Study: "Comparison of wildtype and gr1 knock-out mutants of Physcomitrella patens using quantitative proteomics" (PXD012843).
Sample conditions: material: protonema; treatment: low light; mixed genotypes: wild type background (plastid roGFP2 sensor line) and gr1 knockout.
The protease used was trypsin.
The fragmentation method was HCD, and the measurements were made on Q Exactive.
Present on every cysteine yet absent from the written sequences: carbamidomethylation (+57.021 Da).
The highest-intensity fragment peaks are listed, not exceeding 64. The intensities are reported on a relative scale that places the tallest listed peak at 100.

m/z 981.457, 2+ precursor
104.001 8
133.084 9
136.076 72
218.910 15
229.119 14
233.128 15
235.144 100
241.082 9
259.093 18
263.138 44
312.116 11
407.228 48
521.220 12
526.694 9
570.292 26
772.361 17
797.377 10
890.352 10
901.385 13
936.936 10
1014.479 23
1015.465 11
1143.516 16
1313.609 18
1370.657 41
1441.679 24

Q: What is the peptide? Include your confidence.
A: {"YVEEAGGLELESDYPYK": 0.99}

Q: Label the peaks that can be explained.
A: y3+ at 407.228, y4+ at 570.292, y6+ at 772.361, y7+ at 901.385, y8+ at 1014.479, y9+ at 1143.516, y11+ at 1313.609, y12+ at 1370.657, y13+ at 1441.679, b2+ at 263.138, b4+ at 521.220, a2+ at 235.144, VE internal at 229.119, EE-H2O internal at 241.082, EE internal at 259.093, imm. Y at 136.076

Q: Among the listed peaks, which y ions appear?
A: y3, y4, y6, y7, y8, y9, y11, y12 and y13.

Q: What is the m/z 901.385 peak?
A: That's y7+ at m/z 901.385, in other words the last 7 residues (ESDYPYK), charge 1+.

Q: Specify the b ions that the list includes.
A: b2 and b4.